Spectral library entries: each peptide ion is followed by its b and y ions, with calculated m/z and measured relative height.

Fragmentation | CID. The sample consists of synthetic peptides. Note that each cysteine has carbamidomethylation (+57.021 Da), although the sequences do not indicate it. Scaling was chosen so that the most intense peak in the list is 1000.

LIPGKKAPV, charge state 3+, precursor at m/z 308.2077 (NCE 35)
pk 118.0863 1 (y1)
pk 215.1390 2 (y2)
pk 227.1754 112 (b2)
pk 255.1759 1 (b5^2)
pk 271.6867 1 (y5^2)
pk 286.1761 2 (y3)
pk 300.1974 2 (y6^2)
pk 324.2282 1 (b3)
pk 348.7238 1000 (y7^2)
pk 381.2496 1 (b4)
pk 405.2658 37 (y8^2)
pk 414.2711 1 (y4)
pk 542.3661 1 (y5)
pk 599.3875 1 (y6)
pk 696.4403 1 (y7)

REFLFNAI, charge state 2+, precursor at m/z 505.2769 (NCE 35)
pk 203.1390 40 (y2)
pk 286.1510 9 (b2)
pk 317.1819 48 (y3)
pk 347.1896 10 (b5^2)
pk 404.2110 68 (b6^2)
pk 433.2194 18 (b3)
pk 439.7296 1000 (b7^2)
pk 464.2504 54 (y4)
pk 546.3035 133 (b4)
pk 577.3344 9 (y5)
pk 693.3719 128 (b5)
pk 724.4028 6 (y6)
pk 807.4148 134 (b6)
pk 853.4454 1 (y7)
pk 878.4519 291 (b7)

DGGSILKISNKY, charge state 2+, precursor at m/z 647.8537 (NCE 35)
pk 173.0557 1 (b2)
pk 182.0812 5 (y1)
pk 230.0771 59 (b3)
pk 310.1761 124 (y2)
pk 317.1092 169 (b4)
pk 424.2191 72 (y3)
pk 430.1932 121 (b5)
pk 433.2607 13 (y7^2)
pk 436.2478 4 (b9^2)
pk 489.8028 52 (y8^2)
pk 493.2693 35 (b10^2)
pk 511.2511 292 (y4)
pk 533.3188 61 (y9^2)
pk 543.2773 162 (b6)
pk 557.3168 155 (b11^2)
pk 561.8295 113 (y10^2)
pk 590.3402 1000 (y11^2)
pk 624.3351 303 (y5)
pk 671.3723 69 (b7)
pk 752.4301 389 (y6)
pk 784.4564 404 (b8)
pk 865.5142 447 (y7)
pk 871.4883 191 (b9)
pk 978.5983 103 (y8)
pk 985.5313 240 (b10)
pk 1065.6302 19 (y9)
pk 1113.6262 71 (b11)
pk 1122.6517 6 (y10)
pk 1179.6732 1 (y11)

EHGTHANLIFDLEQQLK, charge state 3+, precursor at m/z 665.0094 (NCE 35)
pk 213.0926 8 (b4^2)
pk 260.1969 98 (y2)
pk 267.1088 31 (b2)
pk 317.1406 10 (b6^2)
pk 323.1819 3 (y5^2)
pk 324.1302 15 (b3)
pk 374.1621 121 (b7^2)
pk 379.7240 44 (y6^2)
pk 388.2554 80 (y3)
pk 425.1779 10 (b4)
pk 430.7041 656 (b8^2)
pk 437.2375 33 (y7^2)
pk 487.2462 818 (b9^2)
pk 510.7717 309 (y8^2)
pk 516.3140 217 (y4)
pk 560.7803 301 (b10^2)
pk 562.2368 68 (b5)
pk 618.2938 249 (b11^2)
pk 623.8557 45 (y10^2)
pk 633.2739 370 (b6)
pk 645.3566 521 (y5)
pk 674.8359 93 (b12^2)
pk 716.3958 62 (y12^2)
pk 739.3572 260 (b13^2)
pk 747.3169 69 (b7)
pk 758.4407 265 (y6)
pk 784.9252 28 (y13^2)
pk 803.3864 192 (b14^2)
pk 835.4490 28 (y14^2)
pk 860.4009 196 (b8)
pk 863.9598 153 (y15^2)
pk 867.4157 398 (b15^2)
pk 873.4677 450 (y7)
pk 923.9578 866 (b16^2)
pk 932.4892 23 (y16^2)
pk 973.4850 172 (b9)
pk 1020.5360 1000 (y8)
pk 1120.5535 21 (b10)
pk 1133.6201 107 (y9)
pk 1235.5803 15 (b11)
pk 1246.7042 17 (y10)
pk 1348.6644 3 (b12)
pk 1360.7471 3 (y11)
pk 1477.7070 4 (b13)
pk 1605.7656 1 (b14)

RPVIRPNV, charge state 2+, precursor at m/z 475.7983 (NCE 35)
pk 232.1292 20 (y2)
pk 233.6604 1 (b4^2)
pk 243.1452 1 (y4^2)
pk 254.1611 37 (b2)
pk 311.7110 224 (b5^2)
pk 329.1819 157 (y3)
pk 353.2296 54 (b3)
pk 360.2374 74 (b6^2)
pk 397.7478 264 (y7^2)
pk 466.3136 625 (b4)
pk 485.2831 21 (y4)
pk 598.3671 127 (y5)
pk 622.4147 78 (b5)
pk 697.4355 79 (y6)
pk 719.4675 7 (b6)
pk 794.4883 1000 (y7)
pk 833.5104 8 (b7)

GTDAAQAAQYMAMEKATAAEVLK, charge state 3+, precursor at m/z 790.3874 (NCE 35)
pk 260.1969 5 (y2)
pk 274.1034 25 (b3)
pk 280.1761 6 (y5^2)
pk 345.1405 52 (b4)
pk 359.2653 34 (y3)
pk 366.2185 5 (y7^2)
pk 401.7371 11 (y8^2)
pk 416.1776 100 (b5)
pk 465.7846 38 (y9^2)
pk 488.3079 9 (y4)
pk 530.3058 36 (y10^2)
pk 544.2361 67 (b6)
pk 559.3450 23 (y5)
pk 595.8261 38 (y11^2)
pk 615.2733 98 (b7)
pk 630.3821 23 (y6)
pk 631.3447 103 (y12^2)
pk 686.3104 59 (b8)
pk 696.8649 37 (y13^2)
pk 731.4298 78 (y7)
pk 778.3965 267 (y14^2)
pk 784.3476 3 (b15^2)
pk 802.4669 45 (y8)
pk 814.3690 36 (b9)
pk 819.8661 15 (b16^2)
pk 842.4258 209 (y15^2)
pk 870.3900 31 (b17^2)
pk 877.9444 708 (y16^2)
pk 905.9086 43 (b18^2)
pk 913.4630 918 (y17^2)
pk 930.5618 35 (y9)
pk 941.4271 10 (b19^2)
pk 977.4922 1000 (y18^2)
pk 1005.9484 31 (b20^2)
pk 1013.0108 662 (y19^2)
pk 1048.5294 165 (y20^2)
pk 1055.4827 19 (b21^2)
pk 1059.6045 28 (y10)
pk 1106.0428 45 (y21^2)
pk 1108.4728 20 (b11)
pk 1156.5667 4 (y22^2)
pk 1179.5099 22 (b12)
pk 1190.6449 5 (y11)
pk 1261.6820 9 (y12)
pk 1310.5504 6 (b13)
pk 1439.5930 6 (b14)
pk 1567.6880 2 (b15)

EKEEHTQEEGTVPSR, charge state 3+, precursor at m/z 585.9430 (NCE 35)
pk 175.1190 11 (y1)
pk 180.1055 10 (y3^2)
pk 194.0974 2 (b3^2)
pk 258.1448 23 (b2)
pk 262.1510 16 (y2)
pk 280.1635 5 (y5^2)
pk 308.6743 5 (y6^2)
pk 327.1481 4 (b5^2)
pk 359.2037 1000 (y3)
pk 373.1956 9 (y7^2)
pk 377.6719 22 (b6^2)
pk 387.1874 33 (b3)
pk 437.7169 11 (y8^2)
pk 441.7012 52 (b7^2)
pk 458.2722 279 (y4)
pk 501.7462 42 (y9^2)
pk 506.2225 101 (b8^2)
pk 516.2300 29 (b4)
pk 552.2700 251 (y10^2)
pk 559.3198 229 (y5)
pk 570.7438 196 (b9^2)
pk 599.2546 70 (b10^2)
pk 616.3413 708 (y6)
pk 620.7994 168 (y11^2)
pk 649.7784 111 (b11^2)
pk 653.2889 88 (b5)
pk 685.3207 102 (y12^2)
pk 699.3126 174 (b12^2)
pk 745.3839 282 (y7)
pk 749.8420 330 (y13^2)
pk 754.3366 76 (b6)
pk 791.3550 10 (b14^2)
pk 813.8895 11 (y14^2)
pk 874.4265 192 (y8)
pk 882.3952 27 (b7)
pk 1002.4850 19 (y9)
pk 1011.4378 17 (b8)
pk 1103.5327 8 (y10)
pk 1140.4803 13 (b9)
pk 1197.5018 2 (b10)
pk 1298.5496 1 (b11)
pk 1369.6343 2 (y12)

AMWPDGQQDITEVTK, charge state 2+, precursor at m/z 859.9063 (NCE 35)
pk 248.1605 4 (y2)
pk 347.2289 12 (y3)
pk 389.1642 49 (b3)
pk 403.2187 2 (y7^2)
pk 467.2480 8 (y8^2)
pk 476.2715 20 (y4)
pk 486.2169 14 (b4)
pk 531.2773 5 (y9^2)
pk 577.3192 51 (y5)
pk 601.2439 21 (b5)
pk 617.3015 12 (y11^2)
pk 658.2654 16 (b6)
pk 665.8279 1000 (y12^2)
pk 690.4033 28 (y6)
pk 758.8676 797 (y13^2)
pk 786.3239 41 (b7)
pk 805.4302 90 (y7)
pk 824.3878 34 (y14^2)
pk 914.3825 8 (b8)
pk 933.4888 39 (y8)
pk 1029.4094 15 (b9)
pk 1061.5474 16 (y9)
pk 1118.5688 60 (y10)
pk 1142.4935 33 (b10)
pk 1233.5957 32 (y11)
pk 1243.5413 13 (b11)
pk 1330.6486 323 (y12)
pk 1372.5837 18 (b12)
pk 1471.6522 20 (b13)
pk 1516.7278 7 (y13)
pk 1572.6998 17 (b14)

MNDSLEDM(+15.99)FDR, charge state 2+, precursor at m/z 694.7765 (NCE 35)
pk 246.0907 73 (b2)
pk 290.1459 60 (y2)
pk 350.1420 8 (y5^2)
pk 361.1176 138 (b3)
pk 437.2143 151 (y3)
pk 448.1497 85 (b4)
pk 471.2053 21 (y7^2)
pk 514.7213 34 (y8^2)
pk 561.2337 172 (b5)
pk 572.2348 65 (y9^2)
pk 584.2497 234 (y4)
pk 629.2562 172 (y10^2)
pk 699.2767 47 (y5)
pk 805.3033 97 (b7)
pk 828.3193 1000 (y6)
pk 941.4033 345 (y7)
pk 952.3387 51 (b8)
pk 1028.4353 365 (y8)
pk 1099.4071 40 (b9)
pk 1143.4623 417 (y9)
pk 1214.4340 113 (b10)
pk 1257.5052 92 (y10)

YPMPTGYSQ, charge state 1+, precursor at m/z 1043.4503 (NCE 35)
pk 392.1638 18 (b3)
pk 397.1718 11 (y3)
pk 454.1932 16 (y4)
pk 489.2166 7 (b4)
pk 555.2409 26 (y5)
pk 590.2643 54 (b5)
pk 647.2858 134 (b6)
pk 652.2937 1000 (y6)
pk 783.3342 312 (y7)
pk 810.3491 339 (b7)
pk 880.3869 143 (y8)
pk 897.3811 190 (b8)

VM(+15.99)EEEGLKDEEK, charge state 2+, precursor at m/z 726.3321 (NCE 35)
pk 247.1111 139 (b2)
pk 276.1554 367 (y2)
pk 376.1537 190 (b3)
pk 381.2056 17 (y6^2)
pk 405.1980 259 (y3)
pk 474.2376 20 (y8^2)
pk 505.1963 196 (b4)
pk 520.2249 600 (y4)
pk 524.2368 18 (b9^2)
pk 538.7590 77 (y9^2)
pk 603.2802 388 (y10^2)
pk 634.2389 168 (b5)
pk 648.3199 565 (y5)
pk 653.2794 61 (b11^2)
pk 676.7979 611 (y11^2)
pk 761.4039 148 (y6)
pk 804.3444 249 (b7)
pk 818.4254 1000 (y7)
pk 932.4393 62 (b8)
pk 947.4680 566 (y8)
pk 1047.4663 567 (b9)
pk 1076.5106 428 (y9)
pk 1176.5089 748 (b10)
pk 1205.5532 874 (y10)
pk 1305.5515 378 (b11)
pk 1352.5886 4 (y11)

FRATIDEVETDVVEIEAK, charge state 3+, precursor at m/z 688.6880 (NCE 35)
pk 218.1499 189 (y2)
pk 295.1632 24 (y5^2)
pk 295.1765 24 (b5^2)
pk 304.1768 55 (b2)
pk 347.1925 311 (y3)
pk 375.2139 26 (b3)
pk 394.2316 54 (y7^2)
pk 417.2112 66 (b7^2)
pk 451.7451 16 (y8^2)
pk 460.2766 720 (y4)
pk 466.7455 157 (b8^2)
pk 476.2616 54 (b4)
pk 502.2690 235 (y9^2)
pk 531.2667 394 (b9^2)
pk 566.7902 181 (y10^2)
pk 581.7906 238 (b10^2)
pk 589.3192 828 (y5)
pk 589.3456 828 (b5)
pk 639.3041 1000 (b11^2)
pk 688.3876 15 (y6)
pk 704.3726 119 (b6)
pk 738.3592 473 (y13^2)
pk 738.3724 473 (b13^2)
pk 787.4560 469 (y7)
pk 802.8937 363 (b14^2)
pk 833.4152 396 (b7)
pk 845.4251 115 (y15^2)
pk 859.4358 683 (b15^2)
pk 902.4829 547 (y8)
pk 932.4836 570 (b8)
pk 959.4756 373 (b17^2)
pk 1003.5306 542 (y9)
pk 1061.5262 163 (b9)
pk 1132.5732 244 (y10)
pk 1162.5739 32 (b10)
pk 1231.6416 46 (y11)
pk 1277.6008 57 (b11)
pk 1376.6692 11 (b12)
pk 1475.7112 2 (y13)
pk 1475.7377 2 (b13)